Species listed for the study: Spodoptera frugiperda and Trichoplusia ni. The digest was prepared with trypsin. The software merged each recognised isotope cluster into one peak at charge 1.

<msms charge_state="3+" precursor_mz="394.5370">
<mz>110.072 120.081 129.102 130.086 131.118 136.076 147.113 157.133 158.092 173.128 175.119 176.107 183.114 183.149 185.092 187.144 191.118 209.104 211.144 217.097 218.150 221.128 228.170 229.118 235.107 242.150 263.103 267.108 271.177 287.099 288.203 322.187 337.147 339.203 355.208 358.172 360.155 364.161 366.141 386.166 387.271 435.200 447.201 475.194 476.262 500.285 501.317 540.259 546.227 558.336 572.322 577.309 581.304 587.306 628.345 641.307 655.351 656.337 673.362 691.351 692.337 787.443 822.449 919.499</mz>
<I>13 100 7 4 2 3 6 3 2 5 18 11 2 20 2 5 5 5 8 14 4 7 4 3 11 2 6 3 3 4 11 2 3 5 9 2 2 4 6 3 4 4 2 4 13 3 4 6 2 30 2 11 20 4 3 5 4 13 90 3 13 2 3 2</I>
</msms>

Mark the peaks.
110.072 (immonium H) | 120.081 (immonium F) | 129.102 (y1-H2O) | 130.086 (y1-NH3) | 147.113 (y1) | 218.150 (y2) | 235.107 (a2) | 263.103 (b2) | 339.203 (int. PLQ) | 355.208 (y3) | 360.155 (b3) | 364.161 (int. PEH) | 435.200 (int. PEHA) | 581.304 (y5) | 691.351 (y6-H2O) | 692.337 (y6-NH3) | 822.449 (y7) | 919.499 (y8)

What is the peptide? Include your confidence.
FDPLQPEHAK, probability 99%

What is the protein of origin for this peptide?
SFRICE_014205 (SFRICE_014205, A0A2H1VMP9, Spodoptera frugiperda), residues 373 to 382; number of other genes with the same peptide: 1.

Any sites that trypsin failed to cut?
Count: 0.

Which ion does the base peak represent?
The peak at m/z 120.081 comes from immonium F, that is, the immonium ion of phenylalanine.